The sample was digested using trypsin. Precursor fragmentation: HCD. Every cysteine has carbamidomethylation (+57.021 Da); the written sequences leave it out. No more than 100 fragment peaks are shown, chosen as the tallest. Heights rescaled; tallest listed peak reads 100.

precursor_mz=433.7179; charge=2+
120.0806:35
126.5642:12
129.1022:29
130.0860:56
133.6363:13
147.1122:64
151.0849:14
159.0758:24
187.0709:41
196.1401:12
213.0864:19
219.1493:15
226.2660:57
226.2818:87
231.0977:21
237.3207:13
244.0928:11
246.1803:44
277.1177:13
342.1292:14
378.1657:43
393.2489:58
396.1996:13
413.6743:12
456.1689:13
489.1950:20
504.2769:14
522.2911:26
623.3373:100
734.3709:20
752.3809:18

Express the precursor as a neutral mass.
865.421 Da, obtained as 2 × (m/z − 1.00728).

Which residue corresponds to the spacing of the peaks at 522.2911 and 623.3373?
The gap equals 101.0462 and corresponds to threonine (T), which has a residue mass of 101.0477.

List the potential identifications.
GGETEFVK (99%)

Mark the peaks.
120.08	imm(F)
129.10	y1-H2O
130.09	y1-NH3
147.11	y1
159.08	int. GE-CO
187.07	int. GE
213.09	int. ET-H2O
231.10	int. ET
244.09	b3
246.18	y2
277.12	int. EF
378.17	int. TEF
393.25	y3
396.20	y7-H2O(2+)
456.17	b5-H2O
504.28	y4-H2O
522.29	y4
623.34	y5
734.37	y6-H2O
752.38	y6